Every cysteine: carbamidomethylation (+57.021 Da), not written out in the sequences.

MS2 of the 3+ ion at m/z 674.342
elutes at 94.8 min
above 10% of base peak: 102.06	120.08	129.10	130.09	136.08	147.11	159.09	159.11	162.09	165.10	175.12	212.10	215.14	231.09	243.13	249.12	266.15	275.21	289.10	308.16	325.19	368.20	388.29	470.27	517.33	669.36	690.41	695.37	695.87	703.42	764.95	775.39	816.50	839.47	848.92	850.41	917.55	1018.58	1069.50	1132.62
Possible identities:
#1 NPLFCGAENTTLWELKK: 0.99
Theoretical neutral mass: 2020.0088 Da | Bond coverage: 13 of 16 | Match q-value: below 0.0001 | Neutral mass: 2020.004 Da
Labelled peaks: 120.08 [F immonium]; 129.10 [y1-H2O]; 102.06 [E immonium]; 325.19 [b3]; 775.39 [y13++]; 147.11 [y1]; 703.42 [y5]; 159.09 [W immonium]; 212.10 [b2]; 308.16 [b3-NH3]; 130.09 [y1-NH3]; 848.92 [y14++]; 275.21 [y2]; 388.29 [y3]; 917.55 [y7]; 1018.58 [y8]; 816.50 [y6]; 243.13 [EL internal]; 517.33 [y4]; 289.10 [CGA internal]; 1132.62 [y9]; 695.37 [y12++]; 215.14 [TL internal]

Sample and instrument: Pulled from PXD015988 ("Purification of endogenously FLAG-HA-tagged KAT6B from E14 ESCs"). The sample analysed here came from Mus musculus. Experimental condition: strain: E14 embryonic stem cells; material: nuclear extract; genotype: endogenous N-terminal FLAG-HA-tagged Kat6b; treatment: FLAG affinity purification, bait KAT6B; extract: anti-FLAG pull-down eluate, in-gel trypsin digest. The proteins were cleaved with trypsin. Recorded with HCD fragmentation (instrument: Orbitrap Fusion Lumos).